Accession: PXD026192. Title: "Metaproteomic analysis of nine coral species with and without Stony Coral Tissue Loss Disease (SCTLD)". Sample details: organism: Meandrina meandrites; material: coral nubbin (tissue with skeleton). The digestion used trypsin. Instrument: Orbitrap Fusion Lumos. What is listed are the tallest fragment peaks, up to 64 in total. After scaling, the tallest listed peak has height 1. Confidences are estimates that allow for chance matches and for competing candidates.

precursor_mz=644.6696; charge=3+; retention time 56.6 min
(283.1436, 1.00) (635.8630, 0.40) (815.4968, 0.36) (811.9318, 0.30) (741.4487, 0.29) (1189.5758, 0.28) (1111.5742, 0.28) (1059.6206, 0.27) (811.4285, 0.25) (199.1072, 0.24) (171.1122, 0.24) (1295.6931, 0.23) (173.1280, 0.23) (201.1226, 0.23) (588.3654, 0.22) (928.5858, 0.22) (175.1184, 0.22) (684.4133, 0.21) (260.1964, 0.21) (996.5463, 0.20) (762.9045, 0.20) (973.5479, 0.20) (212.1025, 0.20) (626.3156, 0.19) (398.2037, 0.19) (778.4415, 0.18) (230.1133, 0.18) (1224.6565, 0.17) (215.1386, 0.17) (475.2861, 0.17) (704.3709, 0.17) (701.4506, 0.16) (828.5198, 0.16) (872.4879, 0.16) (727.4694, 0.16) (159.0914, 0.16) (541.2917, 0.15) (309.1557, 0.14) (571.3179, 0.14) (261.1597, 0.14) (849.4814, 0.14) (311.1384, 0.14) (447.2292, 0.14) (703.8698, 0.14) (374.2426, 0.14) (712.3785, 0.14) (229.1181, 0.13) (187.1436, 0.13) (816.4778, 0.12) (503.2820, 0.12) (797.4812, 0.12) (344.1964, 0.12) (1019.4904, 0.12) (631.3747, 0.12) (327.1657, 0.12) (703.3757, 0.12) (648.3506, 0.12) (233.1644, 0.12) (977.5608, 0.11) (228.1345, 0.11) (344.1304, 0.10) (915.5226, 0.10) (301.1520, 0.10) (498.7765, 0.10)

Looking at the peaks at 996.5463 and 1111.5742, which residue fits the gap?
The two peaks differ by 115.0279; this matches asparagine (N) with deamidation, residue mass 115.0269.

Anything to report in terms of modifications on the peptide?
Yes. What should be reported: deamidation on N8.

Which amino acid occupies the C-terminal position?
Lysine (K).

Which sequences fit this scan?
1) YFPTQALN[Deamidated]FAFKDQIK, 99%

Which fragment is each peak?
283.1436 (a(2)); 811.9318 (y(14)++ isotope); 1111.5742 (y(9)); 811.4285 (y(14)++); 1295.6931 (y(11)); 260.1964 (y(2)); 996.5463 (y(8)); 762.9045 (y(13)++); 626.3156 (internal PTQALN[Deamidated]); 398.2037 (internal PTQA); 778.4415 (y(6)); 1224.6565 (y(10)); 704.3709 (y(12)-NH3++ isotope); 541.2917 (y(14)+++); 309.1557 (internal PTQ-H2O); 849.4814 (y(7)); 311.1384 (b(2)); 703.8698 (y(12)-NH3++); 712.3785 (y(12)++); 503.2820 (y(4)); 631.3747 (y(5)); 327.1657 (internal PTQ); 703.3757 (y(12)-H2O++); 648.3506 (y(11)++); 301.1520 (internal TQA); 498.7765 (y(8)++)